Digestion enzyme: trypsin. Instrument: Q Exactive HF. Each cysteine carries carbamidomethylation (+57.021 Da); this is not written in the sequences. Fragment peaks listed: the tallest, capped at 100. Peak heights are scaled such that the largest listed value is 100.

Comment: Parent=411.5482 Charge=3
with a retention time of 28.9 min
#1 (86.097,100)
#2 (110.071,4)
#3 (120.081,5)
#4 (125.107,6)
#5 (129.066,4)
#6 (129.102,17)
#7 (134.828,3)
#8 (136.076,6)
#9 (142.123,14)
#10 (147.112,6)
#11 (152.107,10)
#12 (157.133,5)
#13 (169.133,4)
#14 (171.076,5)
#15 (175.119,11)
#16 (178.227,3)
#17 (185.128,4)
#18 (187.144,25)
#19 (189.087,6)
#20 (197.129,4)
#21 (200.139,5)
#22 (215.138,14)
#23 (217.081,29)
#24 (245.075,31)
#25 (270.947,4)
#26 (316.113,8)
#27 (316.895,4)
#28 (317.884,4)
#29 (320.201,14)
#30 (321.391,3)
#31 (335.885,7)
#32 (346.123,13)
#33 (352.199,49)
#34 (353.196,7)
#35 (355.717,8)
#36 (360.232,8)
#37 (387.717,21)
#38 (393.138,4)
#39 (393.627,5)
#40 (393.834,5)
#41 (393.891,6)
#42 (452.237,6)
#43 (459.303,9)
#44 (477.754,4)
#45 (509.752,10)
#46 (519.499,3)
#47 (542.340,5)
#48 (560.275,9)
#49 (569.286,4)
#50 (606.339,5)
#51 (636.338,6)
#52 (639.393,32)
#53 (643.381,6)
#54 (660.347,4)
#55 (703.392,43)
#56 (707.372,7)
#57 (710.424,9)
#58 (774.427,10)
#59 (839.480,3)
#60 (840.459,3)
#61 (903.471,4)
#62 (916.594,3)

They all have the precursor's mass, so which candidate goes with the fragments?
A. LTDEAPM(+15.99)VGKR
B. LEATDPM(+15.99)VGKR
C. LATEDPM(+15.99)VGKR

A; LTDEAPM(+15.99)VGKR. The number of matched b and y ions is 13 for A, 7 for B and 8 for C.

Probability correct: 99%
Explained peaks:
86.10 → immonium L/I
352.20 → y6^2
703.39 → y6
639.39 → y6-64
245.08 → DE internal
217.08 → TD internal
187.14 → a2
387.72 → y7^2
320.20 → y6-64^2
215.14 → b2
346.12 → TDE internal
175.12 → y1
774.43 → y7
509.75 → y9^2
459.30 → y4
710.42 → y7-64
560.28 → y10^2
316.11 → DEA internal
360.23 → y3
355.72 → y7-64^2
189.09 → TD-28 internal
452.24 → y8^2
542.34 → y5-64
606.34 → y5
903.47 → y8
197.13 → b2-18
477.75 → y9-64^2